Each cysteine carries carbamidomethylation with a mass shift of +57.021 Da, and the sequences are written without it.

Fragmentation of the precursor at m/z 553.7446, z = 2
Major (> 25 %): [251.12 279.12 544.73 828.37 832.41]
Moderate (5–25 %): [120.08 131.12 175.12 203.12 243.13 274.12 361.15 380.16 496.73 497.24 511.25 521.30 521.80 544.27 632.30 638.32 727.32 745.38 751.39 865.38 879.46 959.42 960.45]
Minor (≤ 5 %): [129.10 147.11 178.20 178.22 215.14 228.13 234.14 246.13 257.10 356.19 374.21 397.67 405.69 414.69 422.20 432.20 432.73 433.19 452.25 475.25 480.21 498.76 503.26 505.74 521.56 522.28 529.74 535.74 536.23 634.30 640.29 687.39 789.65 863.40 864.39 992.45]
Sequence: FMTSEYNSK
Estimated confidence: almost certain, 99%
Theoretical neutral mass: 1105.4750 Da
Error: -0.3 ppm
Backbone bonds with an ion: 7 of 8
Order taken from the database: Y6-N7
Interpreted peaks:
120.08  imm. F
129.10  y1-18
147.11  y1
234.14  y2
251.12  a2
279.12  b2
380.16  b3
405.69  y7-18^2
414.69  y7^2
480.21  y8^2
511.25  y4
544.73  p-18^2
640.29  y5
727.32  y6
828.37  y7
959.42  y8

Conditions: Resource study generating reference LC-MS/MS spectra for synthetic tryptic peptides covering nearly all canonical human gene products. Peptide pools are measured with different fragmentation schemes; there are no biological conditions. Sample details: run type: standard. The spectra were recorded with HCD fragmentation. The peptides are synthetic standards.